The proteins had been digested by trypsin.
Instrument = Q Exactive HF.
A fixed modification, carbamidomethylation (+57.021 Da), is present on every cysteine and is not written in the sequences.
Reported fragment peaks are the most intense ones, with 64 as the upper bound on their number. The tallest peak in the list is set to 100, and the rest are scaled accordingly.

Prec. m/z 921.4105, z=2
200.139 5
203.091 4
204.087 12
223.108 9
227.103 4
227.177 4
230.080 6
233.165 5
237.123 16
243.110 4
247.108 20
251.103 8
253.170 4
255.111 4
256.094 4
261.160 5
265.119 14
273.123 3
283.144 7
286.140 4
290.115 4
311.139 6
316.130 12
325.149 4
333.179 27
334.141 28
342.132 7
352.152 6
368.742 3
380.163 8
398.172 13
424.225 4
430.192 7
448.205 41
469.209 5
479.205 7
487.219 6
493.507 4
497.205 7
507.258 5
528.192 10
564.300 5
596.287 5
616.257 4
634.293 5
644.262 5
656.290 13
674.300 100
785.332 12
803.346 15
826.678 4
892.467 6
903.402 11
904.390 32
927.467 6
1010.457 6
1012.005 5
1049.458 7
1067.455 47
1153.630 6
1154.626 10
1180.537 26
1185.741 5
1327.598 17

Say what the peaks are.
223.108 → int SY-CO
227.103 → int EP
233.165 → int FL-CO
237.123 → a2
247.108 → b2-H2O
251.103 → int SY
261.160 → int FL
265.119 → b2
283.144 → int YF-CO
311.139 → int YF
333.179 → y3
334.141 → b3-H2O
342.132 → int PEN(+0.98)
352.152 → b3
380.163 → int SYF-H2O
398.172 → int SYF
424.225 → int YFL
430.192 → y4-H2O
448.205 → y4
497.205 → b4-H2O
528.192 → int PEN(+0.98)GE
656.290 → y6-H2O
674.300 → y6
785.332 → y7-H2O
803.346 → y7
904.390 → y8
1067.455 → y9
1180.537 → y10
1327.598 → y11

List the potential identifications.
YTSYFLYTEPEN(+0.98)GEK, confident

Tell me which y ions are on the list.
y3, y4, y6, y7, y8, y9, y10 and y11.

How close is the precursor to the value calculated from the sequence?
The computed m/z is 921.4094; the error is therefore +1.2 ppm.